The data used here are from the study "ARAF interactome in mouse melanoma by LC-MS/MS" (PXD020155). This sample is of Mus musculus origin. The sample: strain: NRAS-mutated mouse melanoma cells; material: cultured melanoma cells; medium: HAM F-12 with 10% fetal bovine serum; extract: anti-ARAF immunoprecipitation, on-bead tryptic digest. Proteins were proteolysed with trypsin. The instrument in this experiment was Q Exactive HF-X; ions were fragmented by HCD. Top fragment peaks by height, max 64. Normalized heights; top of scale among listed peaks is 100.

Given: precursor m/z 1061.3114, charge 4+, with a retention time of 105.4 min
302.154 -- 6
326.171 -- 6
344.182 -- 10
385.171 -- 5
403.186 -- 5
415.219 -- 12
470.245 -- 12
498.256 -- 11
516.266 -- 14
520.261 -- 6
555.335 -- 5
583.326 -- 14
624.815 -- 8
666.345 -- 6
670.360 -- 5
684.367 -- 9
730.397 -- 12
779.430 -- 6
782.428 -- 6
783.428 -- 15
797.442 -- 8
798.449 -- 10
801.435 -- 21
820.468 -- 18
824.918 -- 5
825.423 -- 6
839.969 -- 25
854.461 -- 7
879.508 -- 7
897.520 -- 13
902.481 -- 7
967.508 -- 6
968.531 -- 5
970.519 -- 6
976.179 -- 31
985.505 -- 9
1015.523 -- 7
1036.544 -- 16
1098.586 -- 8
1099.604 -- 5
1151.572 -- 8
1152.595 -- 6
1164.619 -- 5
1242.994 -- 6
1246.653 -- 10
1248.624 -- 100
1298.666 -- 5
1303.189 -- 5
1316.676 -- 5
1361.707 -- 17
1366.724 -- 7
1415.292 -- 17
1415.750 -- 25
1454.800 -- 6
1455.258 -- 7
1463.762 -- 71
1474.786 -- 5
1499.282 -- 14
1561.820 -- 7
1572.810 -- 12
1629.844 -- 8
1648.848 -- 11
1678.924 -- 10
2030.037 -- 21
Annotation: y7 = 820.47, y9 = 1036.54, y10 = 1151.57, y11 = 1248.62, y11^2 = 624.82, y12 = 1361.71, y13 = 1474.79, y14 = 1561.82, y15 = 1648.85, y18 = 2030.04, y18^2 = 1015.52, y21^2 = 1164.62, y25^2 = 1366.72, y27^2 = 1463.76, y27^3 = 976.18, y28^2 = 1499.28, y29^2 = 1572.81, y35^3 = 1242.99, b4 = 415.22, b5 = 516.27, b8 = 797.44, b9 = 854.46, b10 = 985.51, b11 = 1098.59, b13 = 1316.68, y27-NH3^2 = 1455.26, b5-H2O = 498.26, b7-H2O = 666.35, b8-H2O = 779.43, b13-H2O = 1298.67, int LGM = 302.15, int LPD = 326.17, int LET = 344.18, int PALGM = 470.25, int PALGML = 583.33
Possible sequences:
1. TALETPALGMLFAPPGALYAKVPFHSSLLPDTDQGFLLSR (prob. 99%)
Modified residues: none | Theoretical neutral mass: 4241.2235 Da | Bonds covered: 19 of 39 | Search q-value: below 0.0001 | Organism: Mus musculus | Neutral mass: 4241.216 Da